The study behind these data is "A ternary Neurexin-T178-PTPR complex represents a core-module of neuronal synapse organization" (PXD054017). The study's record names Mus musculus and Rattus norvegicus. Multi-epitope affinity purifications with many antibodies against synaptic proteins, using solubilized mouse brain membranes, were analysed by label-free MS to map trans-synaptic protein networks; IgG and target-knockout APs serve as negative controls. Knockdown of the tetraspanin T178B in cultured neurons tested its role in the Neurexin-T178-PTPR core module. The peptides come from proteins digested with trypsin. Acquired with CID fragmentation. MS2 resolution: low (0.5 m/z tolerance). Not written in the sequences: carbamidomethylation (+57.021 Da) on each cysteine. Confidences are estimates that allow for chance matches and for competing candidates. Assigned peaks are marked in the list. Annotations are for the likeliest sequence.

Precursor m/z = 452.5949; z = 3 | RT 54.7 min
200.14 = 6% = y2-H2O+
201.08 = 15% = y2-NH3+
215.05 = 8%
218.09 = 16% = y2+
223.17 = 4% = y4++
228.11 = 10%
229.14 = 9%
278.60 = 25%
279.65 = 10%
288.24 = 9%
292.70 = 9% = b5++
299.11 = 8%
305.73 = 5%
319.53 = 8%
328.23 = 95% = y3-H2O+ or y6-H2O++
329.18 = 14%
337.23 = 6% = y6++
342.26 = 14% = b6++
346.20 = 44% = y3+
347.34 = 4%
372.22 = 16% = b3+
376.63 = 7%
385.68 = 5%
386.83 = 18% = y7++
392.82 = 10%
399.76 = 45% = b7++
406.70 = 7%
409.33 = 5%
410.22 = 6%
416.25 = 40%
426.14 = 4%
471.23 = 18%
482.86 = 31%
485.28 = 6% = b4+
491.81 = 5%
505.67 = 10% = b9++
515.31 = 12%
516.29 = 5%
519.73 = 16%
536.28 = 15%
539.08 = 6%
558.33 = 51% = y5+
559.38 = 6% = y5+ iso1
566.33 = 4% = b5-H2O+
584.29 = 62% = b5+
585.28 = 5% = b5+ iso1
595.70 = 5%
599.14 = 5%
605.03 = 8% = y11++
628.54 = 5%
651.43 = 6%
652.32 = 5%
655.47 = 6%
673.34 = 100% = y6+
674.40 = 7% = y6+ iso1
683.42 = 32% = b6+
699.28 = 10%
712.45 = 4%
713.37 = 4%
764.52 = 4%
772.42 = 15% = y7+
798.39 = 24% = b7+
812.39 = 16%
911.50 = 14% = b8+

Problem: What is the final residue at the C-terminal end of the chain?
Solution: K, lysine.

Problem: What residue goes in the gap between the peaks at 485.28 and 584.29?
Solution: Delta = 99.01; match: valine (V) (residue mass 99.07).

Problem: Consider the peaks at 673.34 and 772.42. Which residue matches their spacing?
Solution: The interval measures 99.08 and matches valine (V), residue mass 99.07.

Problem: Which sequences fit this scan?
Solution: FSHLVVDLVQAK - 99%